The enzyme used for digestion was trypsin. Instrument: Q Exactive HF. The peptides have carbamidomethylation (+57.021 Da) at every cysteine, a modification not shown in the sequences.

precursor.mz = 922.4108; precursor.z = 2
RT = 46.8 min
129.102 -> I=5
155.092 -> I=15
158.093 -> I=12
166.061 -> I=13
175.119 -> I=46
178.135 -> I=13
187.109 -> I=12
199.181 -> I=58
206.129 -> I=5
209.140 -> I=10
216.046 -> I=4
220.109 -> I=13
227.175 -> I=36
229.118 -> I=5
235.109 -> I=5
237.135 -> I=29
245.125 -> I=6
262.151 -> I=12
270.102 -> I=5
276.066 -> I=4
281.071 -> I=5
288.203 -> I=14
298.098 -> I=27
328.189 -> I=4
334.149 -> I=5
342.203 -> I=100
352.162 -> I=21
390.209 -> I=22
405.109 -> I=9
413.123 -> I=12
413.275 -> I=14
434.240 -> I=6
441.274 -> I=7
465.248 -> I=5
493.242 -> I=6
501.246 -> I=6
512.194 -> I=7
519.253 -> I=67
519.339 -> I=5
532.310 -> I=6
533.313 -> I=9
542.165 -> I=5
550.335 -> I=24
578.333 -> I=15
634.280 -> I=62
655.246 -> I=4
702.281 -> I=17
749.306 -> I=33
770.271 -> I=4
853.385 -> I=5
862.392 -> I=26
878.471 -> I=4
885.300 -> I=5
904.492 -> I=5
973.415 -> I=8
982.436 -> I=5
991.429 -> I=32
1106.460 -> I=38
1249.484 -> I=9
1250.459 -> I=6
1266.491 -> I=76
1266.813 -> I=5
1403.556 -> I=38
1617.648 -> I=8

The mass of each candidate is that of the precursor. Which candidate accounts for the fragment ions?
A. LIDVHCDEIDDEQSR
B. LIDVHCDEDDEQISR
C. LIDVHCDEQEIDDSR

A
Totals of matched b and y ions: 19 for A, 15 for B and 15 for C.

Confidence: 99%
Ion assignments: {"b3": 342.203, "y10": 1266.491, "y4": 519.253, "y5": 634.280, "a2": 199.181, "y1": 175.119, "y9": 1106.460, "y11": 1403.556, "b2": 227.175, "y6": 749.306, "y8": 991.429, "int. VH": 237.135, "int. HC": 298.098, "y7": 862.392, "a5": 550.335, "y3": 390.209, "int. DVH": 352.162, "y11++": 702.281, "b5": 578.333, "a4": 413.275, "int. HCD": 413.123, "y1-NH3": 158.093, "y2": 262.151, "int. VH-CO": 209.140, "int. CDE": 405.109, "y8-H2O": 973.415, "y13": 1617.648, "b4": 441.274, "int. DVHC": 512.194, "y2-NH3": 245.125, "y4-H2O": 501.246, "int. HCDE": 542.165, "int. ID": 229.118, "b8": 982.436, "b7": 853.385, "int. IDVH": 465.248, "int. HC-CO": 270.102, "int. IDV": 328.189, "int. CD": 276.066}